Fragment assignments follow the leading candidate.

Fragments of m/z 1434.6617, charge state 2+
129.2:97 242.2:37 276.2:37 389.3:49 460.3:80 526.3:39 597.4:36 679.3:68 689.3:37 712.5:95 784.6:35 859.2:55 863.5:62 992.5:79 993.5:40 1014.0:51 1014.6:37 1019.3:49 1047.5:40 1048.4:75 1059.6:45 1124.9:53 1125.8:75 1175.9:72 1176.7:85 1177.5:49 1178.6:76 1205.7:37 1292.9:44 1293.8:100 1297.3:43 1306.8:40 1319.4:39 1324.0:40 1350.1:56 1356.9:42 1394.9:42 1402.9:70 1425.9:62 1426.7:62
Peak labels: y2 at 276.2; y3 at 389.3; y4 at 460.3; y6 at 689.3; y8 at 863.5; y9 at 992.5; y11 at 1178.6; y12 at 1293.8; b5 at 526.3; b6 at 597.4; b7 at 712.5; b10 at 1059.6; b24++ at 1297.3; y1-H2O at 129.2; prec-H2O++ at 1425.9; y9 iso1 at 993.5
Proposed sequence: AVIKNADMSEEMQQDSVECATQALEK
P(correct): 0.99
PTMs: none
Elemental formula: C116H194N32O46S3
Precursor mass error: +3.5 ppm
Cleavages seen: 12 of 25
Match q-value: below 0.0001
From protein: Dynein light chain 1, cytoplasmic (Dynll1, P63168)
Measured neutral mass: 2867.309 Da
Order not fixed by the main ion series: A1-N5, M8-E10, E11-Q14, S16-V17, C19-A20, T21-Q22, E25-K26

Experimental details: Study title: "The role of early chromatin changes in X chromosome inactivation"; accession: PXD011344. Origin (species): Mus musculus. Sample conditions: strain: TX1072 female embryonic stem cell line or derived clone; material: embryonic stem cell nuclear extract; extract: anti-FLAG immunoprecipitation, on-bead digest. The peptides come from proteins digested with trypsin. Acquisition details: instrument Orbitrap Fusion, fragmentation HCD. Fragment tolerance: 0.5 m/z.